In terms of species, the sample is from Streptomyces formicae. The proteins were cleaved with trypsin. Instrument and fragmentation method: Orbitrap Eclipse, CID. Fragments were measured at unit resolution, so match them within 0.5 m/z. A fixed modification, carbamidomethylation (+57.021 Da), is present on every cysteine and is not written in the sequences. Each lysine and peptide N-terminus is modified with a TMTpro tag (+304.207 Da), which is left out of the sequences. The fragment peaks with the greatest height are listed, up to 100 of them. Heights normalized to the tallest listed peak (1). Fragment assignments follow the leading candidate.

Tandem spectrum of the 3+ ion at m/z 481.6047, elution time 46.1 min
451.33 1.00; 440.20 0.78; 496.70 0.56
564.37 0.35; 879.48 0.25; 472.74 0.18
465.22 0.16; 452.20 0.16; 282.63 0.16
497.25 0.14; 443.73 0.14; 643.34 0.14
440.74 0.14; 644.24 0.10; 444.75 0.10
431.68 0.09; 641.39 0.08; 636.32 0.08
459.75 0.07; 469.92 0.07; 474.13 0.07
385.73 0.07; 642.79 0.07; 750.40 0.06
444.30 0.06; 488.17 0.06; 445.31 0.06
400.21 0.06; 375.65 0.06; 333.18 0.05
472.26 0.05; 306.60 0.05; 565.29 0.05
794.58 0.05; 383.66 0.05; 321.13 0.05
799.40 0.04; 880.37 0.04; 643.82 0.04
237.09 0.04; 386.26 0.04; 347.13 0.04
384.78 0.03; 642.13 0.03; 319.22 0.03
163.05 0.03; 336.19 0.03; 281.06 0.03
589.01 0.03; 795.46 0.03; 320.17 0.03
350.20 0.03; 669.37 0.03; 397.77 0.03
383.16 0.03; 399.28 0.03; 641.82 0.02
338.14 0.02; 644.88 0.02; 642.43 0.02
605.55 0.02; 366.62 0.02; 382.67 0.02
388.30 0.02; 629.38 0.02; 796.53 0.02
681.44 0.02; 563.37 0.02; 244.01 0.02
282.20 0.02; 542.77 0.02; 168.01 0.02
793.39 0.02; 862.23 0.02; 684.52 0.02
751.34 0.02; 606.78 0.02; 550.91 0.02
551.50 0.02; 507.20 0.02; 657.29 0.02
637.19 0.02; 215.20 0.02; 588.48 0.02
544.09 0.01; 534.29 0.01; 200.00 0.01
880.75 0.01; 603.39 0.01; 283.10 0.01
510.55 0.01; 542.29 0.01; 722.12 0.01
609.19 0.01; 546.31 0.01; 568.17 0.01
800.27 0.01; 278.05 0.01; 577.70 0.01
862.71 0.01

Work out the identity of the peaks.
451.33: y(1), 564.37: y(2), 282.63: y(2)++, 636.32: b(3), 750.40: b(4), 879.48: b(5), 440.20: b(5)++, 496.70: b(6)++, 431.68: b(5)-H2O++ or b(5)-NH3++, 452.20: y(1) isotope, 565.29: y(2) isotope, 637.19: b(3) isotope, 751.34: b(4) isotope, 880.37: b(5) isotope

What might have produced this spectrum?
  SDENELK, 99%

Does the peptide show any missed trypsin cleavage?
No site was missed.